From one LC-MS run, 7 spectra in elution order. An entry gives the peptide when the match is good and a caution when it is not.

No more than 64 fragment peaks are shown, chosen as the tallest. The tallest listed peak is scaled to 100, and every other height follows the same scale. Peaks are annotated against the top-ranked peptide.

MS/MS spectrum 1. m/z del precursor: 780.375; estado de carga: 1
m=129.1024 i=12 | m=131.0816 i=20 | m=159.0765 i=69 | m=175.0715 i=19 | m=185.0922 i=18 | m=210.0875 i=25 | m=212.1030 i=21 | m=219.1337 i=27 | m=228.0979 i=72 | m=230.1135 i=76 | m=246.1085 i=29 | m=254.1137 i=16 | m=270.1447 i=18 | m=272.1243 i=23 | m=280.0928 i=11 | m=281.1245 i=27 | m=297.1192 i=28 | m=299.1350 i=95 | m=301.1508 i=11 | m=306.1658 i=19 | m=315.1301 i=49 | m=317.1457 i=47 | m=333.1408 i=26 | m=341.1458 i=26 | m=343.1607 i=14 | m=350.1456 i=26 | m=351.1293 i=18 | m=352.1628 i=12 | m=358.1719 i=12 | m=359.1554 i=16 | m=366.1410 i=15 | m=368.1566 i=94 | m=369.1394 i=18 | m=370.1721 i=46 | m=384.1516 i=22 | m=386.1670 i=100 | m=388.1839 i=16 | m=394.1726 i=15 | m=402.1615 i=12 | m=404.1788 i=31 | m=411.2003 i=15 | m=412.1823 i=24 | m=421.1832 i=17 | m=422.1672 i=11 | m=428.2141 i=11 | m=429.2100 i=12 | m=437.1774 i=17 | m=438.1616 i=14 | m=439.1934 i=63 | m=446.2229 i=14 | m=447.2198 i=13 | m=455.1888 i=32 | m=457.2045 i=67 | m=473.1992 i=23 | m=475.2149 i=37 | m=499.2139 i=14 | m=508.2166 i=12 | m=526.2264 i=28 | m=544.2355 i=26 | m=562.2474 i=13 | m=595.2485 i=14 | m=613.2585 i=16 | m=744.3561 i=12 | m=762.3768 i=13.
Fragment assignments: 219.1337 is y2 +SI | 306.1658 is y3 +S | 159.0765 is b2 +AS | 230.1135 is b3 +A | 317.1457 is b4 +S | 404.1788 is b5 +S | 475.2149 is b6 +A | 562.2474 is b7 +S | 446.2229 is y5-H2O | 299.1350 is b4-H2O | 386.1670 is b5-H2O | 457.2045 is b6-H2O | 544.2355 is b7-H2O | 131.0816 is a2 | 447.2198 is a6 | 228.0979 is internal-SAS-H2O | 246.1085 is internal-SAS | 333.1408 is internal-SASS
Best hit: ASASSASSI (prob. 70%) / SSASAASLS (prob. 20%)

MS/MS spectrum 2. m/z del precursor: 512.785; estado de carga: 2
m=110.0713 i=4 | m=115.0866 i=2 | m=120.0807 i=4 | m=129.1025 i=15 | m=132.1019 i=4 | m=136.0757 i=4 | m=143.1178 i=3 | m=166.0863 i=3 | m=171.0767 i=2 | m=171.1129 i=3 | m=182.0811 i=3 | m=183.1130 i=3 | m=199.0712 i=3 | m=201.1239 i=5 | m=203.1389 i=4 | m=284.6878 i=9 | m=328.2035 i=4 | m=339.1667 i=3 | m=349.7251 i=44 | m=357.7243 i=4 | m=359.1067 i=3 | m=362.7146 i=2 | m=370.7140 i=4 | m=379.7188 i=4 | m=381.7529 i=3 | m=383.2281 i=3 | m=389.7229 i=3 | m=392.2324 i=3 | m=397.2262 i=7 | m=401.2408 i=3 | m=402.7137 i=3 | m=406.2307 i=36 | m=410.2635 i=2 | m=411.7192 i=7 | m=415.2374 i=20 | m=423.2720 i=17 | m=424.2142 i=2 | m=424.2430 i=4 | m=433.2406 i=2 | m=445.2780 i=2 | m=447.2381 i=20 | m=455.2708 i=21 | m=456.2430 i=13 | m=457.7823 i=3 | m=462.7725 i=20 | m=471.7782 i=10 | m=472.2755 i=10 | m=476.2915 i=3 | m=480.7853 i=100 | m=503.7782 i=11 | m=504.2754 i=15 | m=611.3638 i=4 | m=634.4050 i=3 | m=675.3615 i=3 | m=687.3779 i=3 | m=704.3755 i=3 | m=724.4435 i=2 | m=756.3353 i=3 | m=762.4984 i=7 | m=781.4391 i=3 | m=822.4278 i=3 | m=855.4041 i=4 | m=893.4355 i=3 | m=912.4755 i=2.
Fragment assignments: 132.1019 is y1 +L | 203.1389 is y2 +A | 634.4050 is y5 +RKF | 762.4984 is y6 +K | 381.7529 is y6 2+ | 455.2708 is y7 2+ +M(ox) | 675.3615 is b5 | 822.4278 is b6 +F | 411.7192 is b6 2+ | 447.2381 is b7 2+ +A | 423.2720 is y7-CH4SO 2+ | 199.0712 is b2-CH4SO | 611.3638 is b5-CH4SO | 402.7137 is b6-H2O 2+ | 480.7853 is precursor-CH4SO 2+ | 503.7782 is precursor-H2O 2+ | 504.2754 is precursor-NH3 2+ | 120.0807 is imm(F)
Best hit: DM(ox)KRKFAL (prob. 95%)
Calculated mass: 1023.5535 Da

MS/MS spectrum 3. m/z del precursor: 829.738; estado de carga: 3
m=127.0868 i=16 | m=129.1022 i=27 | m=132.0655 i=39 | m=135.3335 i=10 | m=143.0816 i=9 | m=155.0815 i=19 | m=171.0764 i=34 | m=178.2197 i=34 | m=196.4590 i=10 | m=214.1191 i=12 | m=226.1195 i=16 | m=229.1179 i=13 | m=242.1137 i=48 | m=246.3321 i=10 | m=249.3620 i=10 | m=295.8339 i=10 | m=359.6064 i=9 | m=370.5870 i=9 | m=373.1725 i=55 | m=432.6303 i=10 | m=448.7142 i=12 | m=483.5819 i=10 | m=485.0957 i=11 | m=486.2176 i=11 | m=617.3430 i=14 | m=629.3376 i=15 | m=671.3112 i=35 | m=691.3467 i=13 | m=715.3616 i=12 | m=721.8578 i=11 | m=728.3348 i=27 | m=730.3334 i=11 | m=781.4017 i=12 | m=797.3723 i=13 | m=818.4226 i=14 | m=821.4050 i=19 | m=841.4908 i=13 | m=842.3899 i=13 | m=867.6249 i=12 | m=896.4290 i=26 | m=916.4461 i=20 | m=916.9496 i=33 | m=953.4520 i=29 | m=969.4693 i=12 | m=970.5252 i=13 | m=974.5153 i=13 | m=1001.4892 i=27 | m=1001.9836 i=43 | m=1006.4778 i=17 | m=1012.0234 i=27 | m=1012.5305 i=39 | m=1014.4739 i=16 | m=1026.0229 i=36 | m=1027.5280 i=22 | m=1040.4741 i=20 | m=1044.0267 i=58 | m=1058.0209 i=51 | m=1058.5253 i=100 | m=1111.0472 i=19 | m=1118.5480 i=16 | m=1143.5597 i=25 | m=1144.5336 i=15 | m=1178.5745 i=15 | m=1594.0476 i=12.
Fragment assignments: no ion series assigned
Best hit: none found

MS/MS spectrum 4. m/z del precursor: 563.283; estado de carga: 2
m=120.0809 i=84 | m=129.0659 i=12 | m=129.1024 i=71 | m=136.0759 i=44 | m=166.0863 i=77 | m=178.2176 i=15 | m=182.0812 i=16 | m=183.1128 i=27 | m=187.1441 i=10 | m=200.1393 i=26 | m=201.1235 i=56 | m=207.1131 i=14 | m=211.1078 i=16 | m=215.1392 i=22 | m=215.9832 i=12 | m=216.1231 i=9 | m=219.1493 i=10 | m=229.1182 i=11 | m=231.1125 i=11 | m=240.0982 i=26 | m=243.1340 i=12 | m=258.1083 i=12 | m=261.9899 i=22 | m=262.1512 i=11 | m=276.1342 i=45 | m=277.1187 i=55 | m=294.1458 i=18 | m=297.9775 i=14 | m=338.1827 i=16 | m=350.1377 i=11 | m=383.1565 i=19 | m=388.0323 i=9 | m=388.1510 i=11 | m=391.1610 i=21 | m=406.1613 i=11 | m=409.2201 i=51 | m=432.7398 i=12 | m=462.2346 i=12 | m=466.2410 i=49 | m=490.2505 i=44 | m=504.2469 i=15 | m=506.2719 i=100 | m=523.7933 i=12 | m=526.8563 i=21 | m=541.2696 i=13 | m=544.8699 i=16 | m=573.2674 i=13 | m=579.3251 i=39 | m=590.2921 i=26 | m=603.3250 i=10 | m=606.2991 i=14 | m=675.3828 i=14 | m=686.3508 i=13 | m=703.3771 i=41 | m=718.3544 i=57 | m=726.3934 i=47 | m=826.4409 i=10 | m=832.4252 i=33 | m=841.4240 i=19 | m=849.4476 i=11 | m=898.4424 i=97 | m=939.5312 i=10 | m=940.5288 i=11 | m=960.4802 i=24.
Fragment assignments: 166.0863 is y1 +F | 294.1458 is y2 +Q | 200.1393 is b2 +AK | 462.2346 is b4 +FD | 590.2921 is b5 +Q | 703.3771 is b6 +I | 832.4252 is b7 +E | 960.4802 is b8 +Q | 276.1342 is y2-H2O | 277.1187 is y2-NH3 | 406.1613 is y3-NH3 | 183.1128 is b2-NH3 | 573.2674 is b5-NH3 | 686.3508 is b6-NH3 | 675.3828 is a6 | 391.1610 is internal-FDQ | 504.2469 is internal-FDQI | 120.0809 is imm(F)
Best hit: AKFDQIEQF (prob. 95%)
Calculated mass: 1124.5502 Da

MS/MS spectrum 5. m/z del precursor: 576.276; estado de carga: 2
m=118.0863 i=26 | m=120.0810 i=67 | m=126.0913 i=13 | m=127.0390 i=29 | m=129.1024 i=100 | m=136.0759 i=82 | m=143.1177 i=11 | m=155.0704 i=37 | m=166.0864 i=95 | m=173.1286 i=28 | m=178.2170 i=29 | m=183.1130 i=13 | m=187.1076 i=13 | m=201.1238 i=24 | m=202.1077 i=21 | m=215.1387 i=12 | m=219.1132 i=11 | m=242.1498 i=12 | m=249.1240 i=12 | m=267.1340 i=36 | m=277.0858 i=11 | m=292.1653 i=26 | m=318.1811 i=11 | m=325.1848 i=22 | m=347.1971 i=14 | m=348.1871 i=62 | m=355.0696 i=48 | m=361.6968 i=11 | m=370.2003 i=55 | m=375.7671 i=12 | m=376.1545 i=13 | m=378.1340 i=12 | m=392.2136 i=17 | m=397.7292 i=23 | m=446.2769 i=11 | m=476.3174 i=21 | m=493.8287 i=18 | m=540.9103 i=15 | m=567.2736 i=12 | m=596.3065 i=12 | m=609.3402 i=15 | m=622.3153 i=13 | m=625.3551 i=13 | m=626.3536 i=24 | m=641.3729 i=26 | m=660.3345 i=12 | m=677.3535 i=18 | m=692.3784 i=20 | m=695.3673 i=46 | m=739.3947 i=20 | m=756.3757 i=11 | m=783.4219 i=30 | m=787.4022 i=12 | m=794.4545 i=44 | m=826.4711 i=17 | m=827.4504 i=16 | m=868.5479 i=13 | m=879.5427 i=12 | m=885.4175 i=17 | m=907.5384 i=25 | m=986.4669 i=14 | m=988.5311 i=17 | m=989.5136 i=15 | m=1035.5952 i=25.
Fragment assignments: 166.0864 is y1 +F | 267.1340 is y2 +T | 292.1653 is b2 +YK | 609.3402 is b5 +AFV | 756.3757 is b6 +M(ox) | 885.4175 is b7 +E | 986.4669 is b8 +T | 249.1240 is y2-H2O | 692.3784 is b6-CH4SO | 567.2736 is precursor-H2O 2+ | 318.1811 is internal-AFV | 376.1545 is internal-VM(ox)E | 378.1340 is internal-M(ox)ET | 446.2769 is internal-KAFV | 120.0810 is imm(F) | 136.0759 is imm(Y)
Best hit: YKAFVM(ox)ETF (prob. 90%)
Calculated mass: 1150.5369 Da

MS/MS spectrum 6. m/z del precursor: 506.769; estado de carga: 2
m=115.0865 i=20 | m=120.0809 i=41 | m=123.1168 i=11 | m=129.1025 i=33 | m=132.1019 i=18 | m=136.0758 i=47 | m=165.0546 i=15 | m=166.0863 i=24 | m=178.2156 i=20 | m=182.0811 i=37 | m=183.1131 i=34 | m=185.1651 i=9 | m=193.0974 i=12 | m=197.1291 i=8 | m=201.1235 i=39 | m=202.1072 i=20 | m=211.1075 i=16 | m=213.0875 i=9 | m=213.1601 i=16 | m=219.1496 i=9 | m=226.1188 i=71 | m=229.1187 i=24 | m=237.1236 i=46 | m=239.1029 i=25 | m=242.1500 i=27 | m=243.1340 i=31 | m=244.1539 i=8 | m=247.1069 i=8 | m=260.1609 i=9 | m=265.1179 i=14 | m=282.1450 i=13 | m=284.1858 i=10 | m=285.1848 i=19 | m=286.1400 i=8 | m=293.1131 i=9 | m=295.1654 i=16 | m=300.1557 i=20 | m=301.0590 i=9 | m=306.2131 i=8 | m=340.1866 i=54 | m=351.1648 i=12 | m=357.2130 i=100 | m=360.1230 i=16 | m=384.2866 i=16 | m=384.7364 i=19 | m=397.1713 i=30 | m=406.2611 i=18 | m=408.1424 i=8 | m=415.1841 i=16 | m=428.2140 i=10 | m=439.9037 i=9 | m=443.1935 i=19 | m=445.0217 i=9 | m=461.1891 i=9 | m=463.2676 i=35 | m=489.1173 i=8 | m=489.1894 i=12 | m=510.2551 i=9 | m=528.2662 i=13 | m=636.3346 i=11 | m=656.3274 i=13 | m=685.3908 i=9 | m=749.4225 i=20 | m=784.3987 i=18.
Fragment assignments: 132.1019 is y1 +L | 260.1609 is y2 +Q | 357.2130 is y3 +P | 229.1187 is b2 +EV | 300.1557 is b3 +A | 415.1841 is b4 +D | 528.2662 is b5 +L | 656.3274 is b6 +Q | 242.1500 is y2-H2O | 243.1340 is y2-NH3 | 340.1866 is y3-NH3 | 211.1075 is b2-H2O | 282.1450 is b3-H2O | 397.1713 is b4-H2O | 510.2551 is b5-H2O | 201.1235 is a2 | 286.1400 is internal-VAD | 428.2140 is internal-ADLQ
Best hit: EVADLQPQL (prob. 99%)
Calculated mass: 1011.5237 Da

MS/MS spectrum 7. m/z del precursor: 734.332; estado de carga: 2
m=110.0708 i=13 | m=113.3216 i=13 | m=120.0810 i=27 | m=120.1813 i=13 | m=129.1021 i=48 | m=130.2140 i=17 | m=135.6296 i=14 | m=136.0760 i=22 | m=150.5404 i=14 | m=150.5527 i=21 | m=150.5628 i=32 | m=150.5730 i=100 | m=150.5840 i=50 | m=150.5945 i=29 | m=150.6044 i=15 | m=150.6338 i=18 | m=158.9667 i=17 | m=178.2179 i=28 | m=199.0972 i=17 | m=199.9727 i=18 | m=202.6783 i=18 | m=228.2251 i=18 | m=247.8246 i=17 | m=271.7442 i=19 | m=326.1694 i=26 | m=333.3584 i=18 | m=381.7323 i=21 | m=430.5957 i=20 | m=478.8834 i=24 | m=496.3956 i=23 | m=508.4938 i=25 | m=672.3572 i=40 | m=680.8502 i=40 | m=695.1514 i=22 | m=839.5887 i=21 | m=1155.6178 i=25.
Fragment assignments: no ion series assigned
Best hit: no confident match

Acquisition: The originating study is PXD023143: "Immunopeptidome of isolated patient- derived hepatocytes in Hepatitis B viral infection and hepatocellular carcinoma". The sample was prepared from Homo sapiens. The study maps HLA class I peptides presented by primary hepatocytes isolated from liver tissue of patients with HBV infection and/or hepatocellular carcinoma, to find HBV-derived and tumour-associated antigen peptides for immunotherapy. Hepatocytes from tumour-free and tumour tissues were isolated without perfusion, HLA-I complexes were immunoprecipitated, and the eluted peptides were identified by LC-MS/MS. The spectra come from peptides that were not subjected to protease digestion. Peptides were fragmented with HCD and the spectra were recorded on Orbitrap Fusion Lumos.